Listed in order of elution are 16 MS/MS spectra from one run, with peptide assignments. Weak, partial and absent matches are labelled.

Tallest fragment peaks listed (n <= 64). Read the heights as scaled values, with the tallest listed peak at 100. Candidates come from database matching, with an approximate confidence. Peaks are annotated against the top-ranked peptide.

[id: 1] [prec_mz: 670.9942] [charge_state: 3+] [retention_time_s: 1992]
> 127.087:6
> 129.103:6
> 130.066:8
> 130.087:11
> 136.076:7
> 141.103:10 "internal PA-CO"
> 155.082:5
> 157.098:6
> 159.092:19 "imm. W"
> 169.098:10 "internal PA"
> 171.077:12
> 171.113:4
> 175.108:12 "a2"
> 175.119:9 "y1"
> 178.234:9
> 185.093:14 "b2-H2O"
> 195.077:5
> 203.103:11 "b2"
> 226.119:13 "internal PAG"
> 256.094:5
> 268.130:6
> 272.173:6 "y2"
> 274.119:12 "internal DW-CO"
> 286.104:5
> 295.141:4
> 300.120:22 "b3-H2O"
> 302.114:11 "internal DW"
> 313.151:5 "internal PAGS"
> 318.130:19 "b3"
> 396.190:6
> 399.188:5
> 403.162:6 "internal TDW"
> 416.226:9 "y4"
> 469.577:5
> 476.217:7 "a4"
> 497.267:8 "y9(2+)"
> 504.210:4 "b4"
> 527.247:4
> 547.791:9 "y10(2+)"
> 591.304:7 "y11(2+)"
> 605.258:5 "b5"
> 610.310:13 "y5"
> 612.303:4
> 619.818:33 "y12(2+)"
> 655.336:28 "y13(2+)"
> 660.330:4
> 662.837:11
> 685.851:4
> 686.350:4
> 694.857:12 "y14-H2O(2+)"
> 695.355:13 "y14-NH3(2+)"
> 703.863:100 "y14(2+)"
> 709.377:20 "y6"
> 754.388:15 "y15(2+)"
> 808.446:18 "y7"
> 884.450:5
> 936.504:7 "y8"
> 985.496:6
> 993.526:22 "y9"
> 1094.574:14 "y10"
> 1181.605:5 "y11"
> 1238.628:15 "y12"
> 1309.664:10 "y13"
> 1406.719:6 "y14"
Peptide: TTDWTPAGSTGQVVH(cam)GSPR
Certainty: medium
Measured neutral mass: 2009.961 Da

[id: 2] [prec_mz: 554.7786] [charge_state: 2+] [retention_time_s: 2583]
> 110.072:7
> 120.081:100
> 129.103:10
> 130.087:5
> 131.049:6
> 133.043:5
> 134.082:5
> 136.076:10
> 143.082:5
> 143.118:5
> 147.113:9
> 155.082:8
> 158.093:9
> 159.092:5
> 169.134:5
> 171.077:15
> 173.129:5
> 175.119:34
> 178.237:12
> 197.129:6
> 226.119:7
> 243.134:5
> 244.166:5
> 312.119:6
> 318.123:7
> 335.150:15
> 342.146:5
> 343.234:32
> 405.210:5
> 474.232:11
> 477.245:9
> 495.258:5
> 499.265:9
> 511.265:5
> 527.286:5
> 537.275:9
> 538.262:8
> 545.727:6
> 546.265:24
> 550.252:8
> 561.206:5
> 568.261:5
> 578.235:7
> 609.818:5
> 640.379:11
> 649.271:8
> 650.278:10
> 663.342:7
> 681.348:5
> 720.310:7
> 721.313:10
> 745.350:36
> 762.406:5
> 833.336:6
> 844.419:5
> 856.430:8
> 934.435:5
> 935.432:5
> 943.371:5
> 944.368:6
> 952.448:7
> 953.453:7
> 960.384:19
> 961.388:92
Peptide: no peptide assigned
Measured neutral mass: 1107.543 Da

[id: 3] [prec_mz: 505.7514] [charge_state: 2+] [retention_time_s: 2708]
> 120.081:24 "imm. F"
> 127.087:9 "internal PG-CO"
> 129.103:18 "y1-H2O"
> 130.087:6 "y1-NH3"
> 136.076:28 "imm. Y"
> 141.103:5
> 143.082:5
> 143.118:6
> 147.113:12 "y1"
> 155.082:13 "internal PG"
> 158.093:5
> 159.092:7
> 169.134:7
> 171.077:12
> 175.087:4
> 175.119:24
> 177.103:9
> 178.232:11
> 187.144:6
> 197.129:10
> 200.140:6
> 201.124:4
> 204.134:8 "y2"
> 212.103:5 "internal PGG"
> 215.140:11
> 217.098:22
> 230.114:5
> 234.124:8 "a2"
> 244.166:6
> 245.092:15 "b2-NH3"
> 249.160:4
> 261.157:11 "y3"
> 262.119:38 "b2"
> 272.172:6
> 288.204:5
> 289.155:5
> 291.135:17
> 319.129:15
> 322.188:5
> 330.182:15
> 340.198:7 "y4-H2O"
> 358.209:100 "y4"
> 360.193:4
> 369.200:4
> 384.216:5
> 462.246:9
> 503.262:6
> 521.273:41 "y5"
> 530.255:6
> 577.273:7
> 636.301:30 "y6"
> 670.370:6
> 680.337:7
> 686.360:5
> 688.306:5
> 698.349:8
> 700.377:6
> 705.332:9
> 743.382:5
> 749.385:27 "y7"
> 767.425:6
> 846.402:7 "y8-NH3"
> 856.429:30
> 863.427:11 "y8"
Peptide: FNIDYPGGK
Certainty: high
Calculated monoisotopic mass: 1009.4869 Da
Share of listed intensity explained: 53%
Protein: Cartilage intermediate layer protein 1 (CILP, O75339)
Position in protein: 60-68
Measured neutral mass: 1009.488 Da

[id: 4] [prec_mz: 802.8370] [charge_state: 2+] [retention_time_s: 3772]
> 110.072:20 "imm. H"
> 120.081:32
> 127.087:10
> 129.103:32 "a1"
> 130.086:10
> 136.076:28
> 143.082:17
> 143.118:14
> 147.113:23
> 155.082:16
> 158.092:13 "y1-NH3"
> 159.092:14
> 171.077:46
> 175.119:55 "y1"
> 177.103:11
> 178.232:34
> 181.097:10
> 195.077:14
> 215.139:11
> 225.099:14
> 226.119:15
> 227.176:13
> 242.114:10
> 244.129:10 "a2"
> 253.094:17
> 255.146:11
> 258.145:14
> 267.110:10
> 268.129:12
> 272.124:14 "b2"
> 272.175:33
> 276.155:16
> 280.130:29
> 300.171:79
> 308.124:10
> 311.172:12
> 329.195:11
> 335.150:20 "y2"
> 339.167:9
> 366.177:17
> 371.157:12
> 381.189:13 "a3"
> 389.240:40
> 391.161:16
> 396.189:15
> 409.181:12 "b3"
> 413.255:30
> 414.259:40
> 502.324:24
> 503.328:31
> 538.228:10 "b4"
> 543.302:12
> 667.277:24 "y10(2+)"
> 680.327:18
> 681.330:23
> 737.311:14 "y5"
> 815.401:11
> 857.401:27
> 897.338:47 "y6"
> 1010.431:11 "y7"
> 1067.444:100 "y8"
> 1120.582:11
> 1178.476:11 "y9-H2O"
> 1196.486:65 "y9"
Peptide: (carb)-LDHEGIC(cam)C(cam)IEC(cam)R
Certainty: fairly high
Calculated monoisotopic mass: 1603.6541 Da
Share of listed intensity explained: 33%
Protein: Leukocyte cell-derived chemotaxin 1 (CNMD, O75829)
Position in protein: 276-287
Measured neutral mass: 1603.659 Da

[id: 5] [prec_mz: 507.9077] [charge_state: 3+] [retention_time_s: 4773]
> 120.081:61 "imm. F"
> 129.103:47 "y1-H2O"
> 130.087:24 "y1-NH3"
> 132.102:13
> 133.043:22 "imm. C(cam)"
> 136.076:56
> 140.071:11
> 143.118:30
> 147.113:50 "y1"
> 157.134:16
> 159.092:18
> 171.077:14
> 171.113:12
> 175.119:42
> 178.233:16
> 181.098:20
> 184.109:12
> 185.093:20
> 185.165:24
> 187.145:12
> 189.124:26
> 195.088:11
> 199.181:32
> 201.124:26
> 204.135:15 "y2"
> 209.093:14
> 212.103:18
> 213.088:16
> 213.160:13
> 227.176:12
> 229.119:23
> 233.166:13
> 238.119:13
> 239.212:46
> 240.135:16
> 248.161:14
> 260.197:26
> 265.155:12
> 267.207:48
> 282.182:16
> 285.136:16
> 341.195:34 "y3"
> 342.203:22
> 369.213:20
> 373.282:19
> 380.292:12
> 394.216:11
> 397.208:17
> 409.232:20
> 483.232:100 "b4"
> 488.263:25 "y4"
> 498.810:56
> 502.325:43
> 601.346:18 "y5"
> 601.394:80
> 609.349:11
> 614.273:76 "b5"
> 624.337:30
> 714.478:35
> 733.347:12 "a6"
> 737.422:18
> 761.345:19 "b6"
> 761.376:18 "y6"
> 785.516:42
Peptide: (carb)-ARPDMFC(cam)LFHGK
Certainty: medium
Measured neutral mass: 1520.701 Da

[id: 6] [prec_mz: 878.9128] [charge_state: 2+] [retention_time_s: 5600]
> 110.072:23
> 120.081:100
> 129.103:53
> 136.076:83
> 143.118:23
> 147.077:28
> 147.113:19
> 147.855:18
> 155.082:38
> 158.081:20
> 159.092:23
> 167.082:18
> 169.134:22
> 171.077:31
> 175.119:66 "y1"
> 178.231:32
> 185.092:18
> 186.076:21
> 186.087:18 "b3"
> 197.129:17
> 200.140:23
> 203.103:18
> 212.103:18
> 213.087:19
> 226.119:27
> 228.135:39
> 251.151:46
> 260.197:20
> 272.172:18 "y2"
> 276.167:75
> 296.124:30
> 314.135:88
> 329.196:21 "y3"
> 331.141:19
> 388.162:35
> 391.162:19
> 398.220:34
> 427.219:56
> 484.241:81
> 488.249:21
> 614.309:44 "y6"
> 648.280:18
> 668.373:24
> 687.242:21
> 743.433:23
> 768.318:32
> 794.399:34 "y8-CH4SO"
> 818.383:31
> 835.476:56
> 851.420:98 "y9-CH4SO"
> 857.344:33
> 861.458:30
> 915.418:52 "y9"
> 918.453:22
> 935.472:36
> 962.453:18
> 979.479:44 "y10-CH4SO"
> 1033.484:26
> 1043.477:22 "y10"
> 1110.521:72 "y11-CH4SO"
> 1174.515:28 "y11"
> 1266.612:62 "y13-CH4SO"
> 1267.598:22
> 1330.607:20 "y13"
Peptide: GGAQLGVMQGPM(ox)GPMGPR
Certainty: low
Alternatives: GGAQLGVMQGP(ox)MGPMGPR, very low
Measured neutral mass: 1755.811 Da

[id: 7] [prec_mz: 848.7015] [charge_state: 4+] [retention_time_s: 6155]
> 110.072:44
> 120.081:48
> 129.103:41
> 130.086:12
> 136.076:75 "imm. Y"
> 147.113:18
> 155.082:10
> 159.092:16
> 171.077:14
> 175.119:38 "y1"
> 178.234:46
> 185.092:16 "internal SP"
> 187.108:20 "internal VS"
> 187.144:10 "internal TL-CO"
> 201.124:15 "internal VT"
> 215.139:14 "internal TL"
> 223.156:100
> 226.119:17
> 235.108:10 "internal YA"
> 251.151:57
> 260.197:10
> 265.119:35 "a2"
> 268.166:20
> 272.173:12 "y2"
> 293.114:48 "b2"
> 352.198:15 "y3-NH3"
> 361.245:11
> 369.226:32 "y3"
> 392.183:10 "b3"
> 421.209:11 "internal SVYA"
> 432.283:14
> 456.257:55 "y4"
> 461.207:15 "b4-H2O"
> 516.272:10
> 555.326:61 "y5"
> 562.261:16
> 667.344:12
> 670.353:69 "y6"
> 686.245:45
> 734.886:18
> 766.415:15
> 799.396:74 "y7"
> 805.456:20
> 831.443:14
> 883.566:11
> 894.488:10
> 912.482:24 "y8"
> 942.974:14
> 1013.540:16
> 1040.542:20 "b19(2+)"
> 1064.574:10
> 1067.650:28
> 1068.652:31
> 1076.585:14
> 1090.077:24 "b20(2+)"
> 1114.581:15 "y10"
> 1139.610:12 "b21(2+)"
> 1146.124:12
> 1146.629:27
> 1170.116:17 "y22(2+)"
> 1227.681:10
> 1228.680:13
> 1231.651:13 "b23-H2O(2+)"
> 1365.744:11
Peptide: YEVSVYALKDTLTSRPAQGVVTTLEN(deam)VSPPR
Certainty: high
Calculated monoisotopic mass: 3390.7671 Da
Share of listed intensity explained: 48%
Protein: Fibronectin (FN1, P02751)
Position in protein: 1879-1909
Measured neutral mass: 3390.777 Da

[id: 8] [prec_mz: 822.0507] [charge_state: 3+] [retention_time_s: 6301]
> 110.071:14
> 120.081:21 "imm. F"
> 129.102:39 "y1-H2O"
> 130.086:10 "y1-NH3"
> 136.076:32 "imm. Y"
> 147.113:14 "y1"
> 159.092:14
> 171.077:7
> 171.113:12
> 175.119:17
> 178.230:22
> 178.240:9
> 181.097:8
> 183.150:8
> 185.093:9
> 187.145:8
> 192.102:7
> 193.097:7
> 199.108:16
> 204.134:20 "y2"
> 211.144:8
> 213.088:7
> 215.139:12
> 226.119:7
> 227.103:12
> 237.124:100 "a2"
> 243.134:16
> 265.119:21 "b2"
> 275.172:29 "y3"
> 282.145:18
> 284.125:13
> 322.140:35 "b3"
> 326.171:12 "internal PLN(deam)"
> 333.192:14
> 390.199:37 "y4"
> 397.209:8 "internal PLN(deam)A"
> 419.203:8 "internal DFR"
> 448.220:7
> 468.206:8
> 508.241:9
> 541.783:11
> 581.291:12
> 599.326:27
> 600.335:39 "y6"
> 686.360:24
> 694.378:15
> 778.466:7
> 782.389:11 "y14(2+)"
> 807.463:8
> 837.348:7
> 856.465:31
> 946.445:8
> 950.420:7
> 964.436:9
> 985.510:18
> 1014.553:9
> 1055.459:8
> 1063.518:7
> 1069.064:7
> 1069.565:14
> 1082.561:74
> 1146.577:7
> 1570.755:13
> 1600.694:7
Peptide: TYGMFSVDFRDEVTSEPLN(deam)AGK
Certainty: fairly high
Calculated monoisotopic mass: 2463.1264 Da
Share of listed intensity explained: 41%
Protein: Cartilage intermediate layer protein 1 (CILP, O75339)
Position in protein: 656-677
Measured neutral mass: 2463.130 Da

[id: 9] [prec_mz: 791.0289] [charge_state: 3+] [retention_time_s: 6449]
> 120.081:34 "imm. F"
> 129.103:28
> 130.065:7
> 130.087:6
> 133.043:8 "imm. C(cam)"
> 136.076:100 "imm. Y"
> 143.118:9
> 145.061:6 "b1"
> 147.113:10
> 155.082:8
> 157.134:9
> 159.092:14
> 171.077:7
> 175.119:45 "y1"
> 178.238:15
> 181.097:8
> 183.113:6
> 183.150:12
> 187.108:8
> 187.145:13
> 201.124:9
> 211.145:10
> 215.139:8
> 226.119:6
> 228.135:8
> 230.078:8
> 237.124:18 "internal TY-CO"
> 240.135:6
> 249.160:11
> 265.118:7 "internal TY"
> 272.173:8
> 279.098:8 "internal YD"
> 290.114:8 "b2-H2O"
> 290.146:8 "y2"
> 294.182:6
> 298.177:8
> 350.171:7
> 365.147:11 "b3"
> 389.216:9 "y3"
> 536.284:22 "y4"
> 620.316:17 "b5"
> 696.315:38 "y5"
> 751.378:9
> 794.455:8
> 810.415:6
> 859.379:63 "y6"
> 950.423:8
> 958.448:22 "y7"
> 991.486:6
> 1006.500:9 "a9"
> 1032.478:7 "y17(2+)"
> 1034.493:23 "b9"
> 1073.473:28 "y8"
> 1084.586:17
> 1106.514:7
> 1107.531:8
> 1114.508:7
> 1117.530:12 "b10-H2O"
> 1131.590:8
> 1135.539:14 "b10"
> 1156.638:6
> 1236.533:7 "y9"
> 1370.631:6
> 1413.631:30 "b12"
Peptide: (carb)-TYGVRPSTETYDVYC(cam)FVDR
Certainty: fairly high
Calculated monoisotopic mass: 2370.0587 Da
Share of listed intensity explained: 61%
Protein: Aggrecan core protein (ACAN, P16112)
Position in protein: 557-575
Measured neutral mass: 2370.065 Da

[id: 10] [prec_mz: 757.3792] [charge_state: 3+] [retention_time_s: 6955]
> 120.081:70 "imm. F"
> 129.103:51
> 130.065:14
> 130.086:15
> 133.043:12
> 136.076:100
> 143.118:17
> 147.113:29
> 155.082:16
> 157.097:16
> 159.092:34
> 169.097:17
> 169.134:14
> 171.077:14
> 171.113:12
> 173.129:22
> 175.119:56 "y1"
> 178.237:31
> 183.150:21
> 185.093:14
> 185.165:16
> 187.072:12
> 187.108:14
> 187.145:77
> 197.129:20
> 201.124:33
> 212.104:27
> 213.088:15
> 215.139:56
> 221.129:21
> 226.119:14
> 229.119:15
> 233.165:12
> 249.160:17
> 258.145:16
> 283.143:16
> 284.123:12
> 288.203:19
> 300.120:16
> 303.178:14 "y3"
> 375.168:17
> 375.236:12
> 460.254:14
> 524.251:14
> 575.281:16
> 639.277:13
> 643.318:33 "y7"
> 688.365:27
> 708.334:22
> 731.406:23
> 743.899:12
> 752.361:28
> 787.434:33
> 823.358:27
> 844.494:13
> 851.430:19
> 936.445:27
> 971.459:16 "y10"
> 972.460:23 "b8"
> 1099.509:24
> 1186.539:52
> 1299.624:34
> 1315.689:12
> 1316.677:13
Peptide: (cam)-FHISPEGFLTINDVGPADAGR
Certainty: very low
Alternatives: FH(cam)ISPEGFLTINDVGPADAGR, very low
Measured neutral mass: 2269.116 Da

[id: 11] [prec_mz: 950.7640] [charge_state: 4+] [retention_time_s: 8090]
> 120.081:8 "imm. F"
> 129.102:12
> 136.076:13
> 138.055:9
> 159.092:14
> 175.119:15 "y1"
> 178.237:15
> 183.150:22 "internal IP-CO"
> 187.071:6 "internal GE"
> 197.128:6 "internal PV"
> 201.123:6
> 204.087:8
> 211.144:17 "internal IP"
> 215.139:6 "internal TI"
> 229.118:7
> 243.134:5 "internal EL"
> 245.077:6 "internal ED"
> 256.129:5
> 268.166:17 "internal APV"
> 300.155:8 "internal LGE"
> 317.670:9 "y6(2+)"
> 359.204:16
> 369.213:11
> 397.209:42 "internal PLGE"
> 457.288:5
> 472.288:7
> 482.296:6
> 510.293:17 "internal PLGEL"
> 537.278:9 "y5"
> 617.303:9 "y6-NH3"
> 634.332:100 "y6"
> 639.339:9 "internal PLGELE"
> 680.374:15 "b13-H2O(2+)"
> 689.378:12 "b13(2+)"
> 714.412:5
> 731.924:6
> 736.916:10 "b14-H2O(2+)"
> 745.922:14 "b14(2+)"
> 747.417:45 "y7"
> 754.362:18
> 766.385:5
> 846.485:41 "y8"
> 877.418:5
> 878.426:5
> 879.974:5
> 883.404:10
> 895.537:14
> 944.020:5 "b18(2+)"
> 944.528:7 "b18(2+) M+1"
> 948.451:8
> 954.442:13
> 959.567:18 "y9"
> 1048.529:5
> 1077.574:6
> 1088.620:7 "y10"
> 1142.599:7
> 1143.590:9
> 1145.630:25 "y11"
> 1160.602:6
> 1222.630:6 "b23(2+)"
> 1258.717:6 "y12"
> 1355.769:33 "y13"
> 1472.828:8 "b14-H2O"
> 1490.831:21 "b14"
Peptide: KAPVILHTSQSNTIPLGELEDEAPLGELVLPSGAFR via the M+1 peak
Certainty: fairly high
Calculated monoisotopic mass: 3798.0204 Da
Share of listed intensity explained: 69%
Protein: Cartilage intermediate layer protein 2 (CILP2, Q8IUL8)
Position in protein: 557-592
Measured neutral mass: 3799.027 Da (M+1 peak)

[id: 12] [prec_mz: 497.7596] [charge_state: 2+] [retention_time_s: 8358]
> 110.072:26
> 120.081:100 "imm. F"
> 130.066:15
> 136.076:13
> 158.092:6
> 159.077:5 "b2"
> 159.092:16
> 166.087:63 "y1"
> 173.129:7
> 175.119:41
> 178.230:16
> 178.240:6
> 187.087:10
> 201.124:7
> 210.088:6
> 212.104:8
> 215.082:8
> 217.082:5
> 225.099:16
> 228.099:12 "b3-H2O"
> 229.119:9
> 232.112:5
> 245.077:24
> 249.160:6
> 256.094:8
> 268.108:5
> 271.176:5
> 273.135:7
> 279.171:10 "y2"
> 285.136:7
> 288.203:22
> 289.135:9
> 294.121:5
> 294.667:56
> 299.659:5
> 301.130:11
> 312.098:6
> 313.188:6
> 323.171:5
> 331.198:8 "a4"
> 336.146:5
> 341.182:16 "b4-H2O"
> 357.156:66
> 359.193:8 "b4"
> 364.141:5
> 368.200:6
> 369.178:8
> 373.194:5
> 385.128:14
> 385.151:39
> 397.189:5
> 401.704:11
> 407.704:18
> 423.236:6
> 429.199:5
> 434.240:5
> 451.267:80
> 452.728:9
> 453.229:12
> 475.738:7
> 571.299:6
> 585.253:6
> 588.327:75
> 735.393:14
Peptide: ASSIIDELF
Certainty: medium
Measured neutral mass: 993.505 Da

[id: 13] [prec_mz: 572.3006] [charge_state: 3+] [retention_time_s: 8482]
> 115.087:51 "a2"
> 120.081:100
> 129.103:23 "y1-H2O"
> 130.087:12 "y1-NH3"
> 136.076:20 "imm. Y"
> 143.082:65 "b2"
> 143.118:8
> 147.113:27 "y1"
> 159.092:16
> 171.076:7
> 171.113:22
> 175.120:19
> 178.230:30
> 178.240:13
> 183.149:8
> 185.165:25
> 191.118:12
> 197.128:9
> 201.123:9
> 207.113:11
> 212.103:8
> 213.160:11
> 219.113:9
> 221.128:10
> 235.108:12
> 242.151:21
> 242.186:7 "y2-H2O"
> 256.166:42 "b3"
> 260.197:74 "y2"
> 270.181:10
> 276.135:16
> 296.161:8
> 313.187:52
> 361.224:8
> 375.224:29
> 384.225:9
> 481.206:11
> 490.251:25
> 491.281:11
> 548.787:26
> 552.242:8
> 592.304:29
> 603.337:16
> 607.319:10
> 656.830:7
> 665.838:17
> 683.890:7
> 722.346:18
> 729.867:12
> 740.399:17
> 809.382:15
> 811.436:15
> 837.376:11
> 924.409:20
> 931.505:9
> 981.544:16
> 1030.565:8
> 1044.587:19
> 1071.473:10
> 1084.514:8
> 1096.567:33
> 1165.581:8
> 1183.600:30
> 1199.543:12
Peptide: AALEAYC(cam)KKYEQLK
Certainty: fairly high
Calculated monoisotopic mass: 1713.8760 Da
Share of listed intensity explained: 26%
Measured neutral mass: 1713.880 Da

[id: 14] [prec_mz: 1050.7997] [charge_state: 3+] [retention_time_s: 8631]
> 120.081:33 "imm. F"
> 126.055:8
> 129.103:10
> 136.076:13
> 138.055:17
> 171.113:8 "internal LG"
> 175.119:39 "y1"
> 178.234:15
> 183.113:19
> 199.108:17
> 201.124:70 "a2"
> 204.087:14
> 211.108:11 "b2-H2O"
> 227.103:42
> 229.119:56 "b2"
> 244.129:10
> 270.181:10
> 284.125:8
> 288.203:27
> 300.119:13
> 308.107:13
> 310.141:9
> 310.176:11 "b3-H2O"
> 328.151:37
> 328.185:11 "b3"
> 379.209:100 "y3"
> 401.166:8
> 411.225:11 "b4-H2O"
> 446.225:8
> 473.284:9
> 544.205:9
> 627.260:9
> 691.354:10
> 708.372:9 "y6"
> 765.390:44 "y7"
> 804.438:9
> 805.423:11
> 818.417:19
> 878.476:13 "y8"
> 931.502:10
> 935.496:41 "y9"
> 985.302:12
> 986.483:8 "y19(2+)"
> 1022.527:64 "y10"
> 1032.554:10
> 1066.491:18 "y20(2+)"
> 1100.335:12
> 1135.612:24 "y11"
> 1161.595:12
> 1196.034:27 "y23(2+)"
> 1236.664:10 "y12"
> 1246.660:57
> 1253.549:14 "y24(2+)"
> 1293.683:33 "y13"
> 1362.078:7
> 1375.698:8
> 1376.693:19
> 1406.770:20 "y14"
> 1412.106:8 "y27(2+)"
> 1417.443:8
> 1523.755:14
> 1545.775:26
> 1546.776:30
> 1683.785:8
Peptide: EVVTSEDGSDC(cam)PEAMDLGTLSGIGTLDGFR with a sodium ion in place of a proton (+21.982 Da); the site is not settled
Certainty: fairly high
Protein: Fibrinogen alpha chain (FGA, P02671)
Position in protein: 481-510
Measured neutral mass: 3149.377 Da

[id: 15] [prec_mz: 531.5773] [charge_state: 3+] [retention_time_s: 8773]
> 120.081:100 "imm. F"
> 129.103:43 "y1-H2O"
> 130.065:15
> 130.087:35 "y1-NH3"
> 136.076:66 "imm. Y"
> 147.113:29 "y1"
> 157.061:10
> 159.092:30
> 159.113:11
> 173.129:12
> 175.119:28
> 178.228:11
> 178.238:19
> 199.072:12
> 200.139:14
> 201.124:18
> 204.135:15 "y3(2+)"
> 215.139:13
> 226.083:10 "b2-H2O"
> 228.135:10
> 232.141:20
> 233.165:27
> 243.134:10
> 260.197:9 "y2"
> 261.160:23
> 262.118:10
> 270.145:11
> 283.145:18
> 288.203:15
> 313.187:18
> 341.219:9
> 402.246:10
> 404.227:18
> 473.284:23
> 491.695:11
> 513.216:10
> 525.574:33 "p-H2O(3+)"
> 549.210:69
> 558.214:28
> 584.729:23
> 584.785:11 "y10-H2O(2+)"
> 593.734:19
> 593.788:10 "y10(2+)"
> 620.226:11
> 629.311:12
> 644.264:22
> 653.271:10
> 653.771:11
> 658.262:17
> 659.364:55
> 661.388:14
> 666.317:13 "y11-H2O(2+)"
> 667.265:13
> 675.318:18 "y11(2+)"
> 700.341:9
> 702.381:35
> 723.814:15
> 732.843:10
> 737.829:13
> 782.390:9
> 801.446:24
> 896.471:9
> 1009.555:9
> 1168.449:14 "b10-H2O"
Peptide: ENYAELLEDAFLK + a calcium ion in place of two protons (+37.947 Da) (site open)
Certainty: very low
Measured neutral mass: 1591.710 Da

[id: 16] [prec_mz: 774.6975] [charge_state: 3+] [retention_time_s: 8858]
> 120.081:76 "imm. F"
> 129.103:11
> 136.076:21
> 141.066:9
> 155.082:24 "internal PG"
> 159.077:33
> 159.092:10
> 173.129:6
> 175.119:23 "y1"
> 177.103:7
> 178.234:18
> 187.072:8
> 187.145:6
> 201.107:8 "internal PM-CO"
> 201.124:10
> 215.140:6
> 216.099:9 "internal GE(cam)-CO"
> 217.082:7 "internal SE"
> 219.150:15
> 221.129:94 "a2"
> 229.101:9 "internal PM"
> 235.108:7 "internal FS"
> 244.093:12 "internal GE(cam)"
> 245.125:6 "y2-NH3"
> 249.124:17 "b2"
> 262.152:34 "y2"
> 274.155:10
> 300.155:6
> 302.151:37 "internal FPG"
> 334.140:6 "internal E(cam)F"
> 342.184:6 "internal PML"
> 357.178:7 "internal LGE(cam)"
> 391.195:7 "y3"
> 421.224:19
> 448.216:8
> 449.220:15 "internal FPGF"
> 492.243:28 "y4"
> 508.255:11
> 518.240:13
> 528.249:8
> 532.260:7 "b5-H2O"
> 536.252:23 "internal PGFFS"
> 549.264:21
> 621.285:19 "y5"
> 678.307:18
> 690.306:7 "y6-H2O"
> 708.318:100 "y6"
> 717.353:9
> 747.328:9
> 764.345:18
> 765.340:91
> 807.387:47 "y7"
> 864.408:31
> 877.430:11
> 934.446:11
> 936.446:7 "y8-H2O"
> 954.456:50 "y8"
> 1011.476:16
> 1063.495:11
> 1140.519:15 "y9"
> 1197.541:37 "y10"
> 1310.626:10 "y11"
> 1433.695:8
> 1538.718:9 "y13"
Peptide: TFPGFFSPMLGE(cam)FVSETESR
Certainty: low
Alternatives: TFPGFFSPMLGEFVSETE(cam)SR, very low; TFPGFFSPMLGEFVSE(cam)TESR, very low
Measured neutral mass: 2321.071 Da

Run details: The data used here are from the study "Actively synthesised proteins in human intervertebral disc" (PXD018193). The material is from Homo sapiens. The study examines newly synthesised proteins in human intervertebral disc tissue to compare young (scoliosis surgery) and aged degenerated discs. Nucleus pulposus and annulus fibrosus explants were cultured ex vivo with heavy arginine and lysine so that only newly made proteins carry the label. enzyme=trypsin. MS2 spectra: HCD, acquired on Orbitrap Fusion Lumos.